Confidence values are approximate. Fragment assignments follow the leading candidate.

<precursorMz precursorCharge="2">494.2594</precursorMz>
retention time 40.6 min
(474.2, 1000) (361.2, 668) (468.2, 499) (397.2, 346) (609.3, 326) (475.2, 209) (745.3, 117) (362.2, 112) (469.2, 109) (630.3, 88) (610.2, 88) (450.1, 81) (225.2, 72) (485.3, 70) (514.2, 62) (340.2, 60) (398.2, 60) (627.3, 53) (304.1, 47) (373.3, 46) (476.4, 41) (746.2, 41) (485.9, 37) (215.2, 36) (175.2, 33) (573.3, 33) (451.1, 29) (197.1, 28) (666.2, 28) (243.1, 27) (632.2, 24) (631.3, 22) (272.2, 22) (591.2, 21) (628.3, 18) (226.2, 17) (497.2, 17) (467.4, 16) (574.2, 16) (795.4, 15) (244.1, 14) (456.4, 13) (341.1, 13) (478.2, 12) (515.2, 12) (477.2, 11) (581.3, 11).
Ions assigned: 175.2 is y1 +R; 304.1 is y2 +E; 361.2 is y3 +G; 474.2 is y4 +L; 573.3 is y5 +V; 630.3 is y6 +G; 745.3 is y7 +D; 373.3 is y7++; 243.1 is b2 +Q(deam)L; 514.2 is b5 +DGV; 627.3 is b6 +L; 225.2 is b2-H2O; 340.2 is b3-H2O; 397.2 is b4-H2O; 609.3 is b6-H2O; 666.2 is b7-H2O; 795.4 is b8-H2O; 215.2 is a2; 485.3 is parent-H2O++; 362.2 is y3 iso1; 475.2 is y4 iso1; 515.2 is b5 iso1; 574.2 is y5 iso1; 628.3 is b6 iso1; 631.3 is y6 iso1; 746.2 is y7 iso1
Call: Q(deam)LDGVLGER, 95%
Modifications: deamidation on Q1 | Chemical formula: C41H70N12O16 | Precursor error: +1.0 ppm | Matched intensity: 75% | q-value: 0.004 | Protein match: Keratin, type II cytoskeletal 5 (Krt5, Q922U2) | Protein positions: 223-231 | Taxon: Mus musculus | Order not fixed by the main ion series: Q1-L2

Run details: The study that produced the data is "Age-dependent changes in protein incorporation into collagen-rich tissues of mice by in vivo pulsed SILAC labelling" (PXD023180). Organism of origin: Mus musculus. The sample: treatment: pulsed SILAC heavy lysine diet. The proteins had been digested by trypsin. Fragmentation method: CID. Fragments were measured at unit resolution, so match them within 0.5 m/z.